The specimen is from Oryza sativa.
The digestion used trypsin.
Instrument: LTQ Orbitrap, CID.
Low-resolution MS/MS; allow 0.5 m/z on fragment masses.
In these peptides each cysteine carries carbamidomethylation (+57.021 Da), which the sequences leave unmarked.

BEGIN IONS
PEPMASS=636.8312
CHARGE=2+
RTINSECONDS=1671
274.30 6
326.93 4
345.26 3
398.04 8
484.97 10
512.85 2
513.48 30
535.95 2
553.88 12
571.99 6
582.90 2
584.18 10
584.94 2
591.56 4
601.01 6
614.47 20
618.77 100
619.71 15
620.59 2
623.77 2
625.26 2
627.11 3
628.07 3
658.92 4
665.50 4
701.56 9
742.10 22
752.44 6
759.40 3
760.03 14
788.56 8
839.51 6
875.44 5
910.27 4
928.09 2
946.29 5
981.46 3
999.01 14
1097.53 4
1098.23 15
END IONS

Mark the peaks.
{"y3": 345.26, "y6": 614.47, "y9": 875.44, "y10": 946.29, "b6": 484.97, "b7": 571.99, "b8": 658.92, "b9": 760.03, "b13": 1098.23, "b7-18": 553.88, "b9-18": 742.10, "b11-18": 910.27, "b12-18": 981.46}

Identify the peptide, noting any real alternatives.
[Acetyl]-AAAAASSSTPAAVR 99%

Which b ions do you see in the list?
b6, b7, b8, b9 and b13.

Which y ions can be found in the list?
y3, y6, y9 and y10.